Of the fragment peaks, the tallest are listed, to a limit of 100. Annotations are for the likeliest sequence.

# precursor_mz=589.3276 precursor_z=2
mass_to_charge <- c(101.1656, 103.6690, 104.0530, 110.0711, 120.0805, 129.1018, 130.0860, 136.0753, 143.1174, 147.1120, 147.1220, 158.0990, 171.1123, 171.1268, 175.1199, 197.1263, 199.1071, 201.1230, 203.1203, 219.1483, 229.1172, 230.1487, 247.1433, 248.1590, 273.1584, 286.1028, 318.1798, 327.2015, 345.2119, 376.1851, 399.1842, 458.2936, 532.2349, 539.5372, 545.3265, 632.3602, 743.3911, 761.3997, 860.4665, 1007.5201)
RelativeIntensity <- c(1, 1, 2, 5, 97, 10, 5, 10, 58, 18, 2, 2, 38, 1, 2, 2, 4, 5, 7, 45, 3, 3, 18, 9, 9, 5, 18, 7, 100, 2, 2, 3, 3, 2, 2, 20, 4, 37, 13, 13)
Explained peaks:
120.0805 F immonium
129.1018 y(1)-H2O
130.0860 y(1)-NH3
143.1174 a(2)
147.1120 y(1)
171.1123 b(2)
199.1071 internal PT
201.1230 internal SI
219.1483 internal VF-CO
229.1172 internal VE
230.1487 y(2)-H2O
247.1433 internal VF
248.1590 y(2)
318.1798 b(3)
327.2015 y(3)-H2O
345.2119 y(3)
376.1851 internal FVE
458.2936 y(4)
545.3265 y(5)
632.3602 y(6)
743.3911 y(7)-H2O
761.3997 y(7)
860.4665 y(8)
Leading candidate: AVFVESSIPTK [near certain]
Elemental formula: C54H88N12O17; Mass error: +1.4 ppm; Explained intensity: 88%; Observed mass: 1176.641 Da

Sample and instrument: Proteolysis: trypsin. The instrument was Q Exactive. Where isotope peaks gave a fragment's charge, it was converted to its singly charged m/z.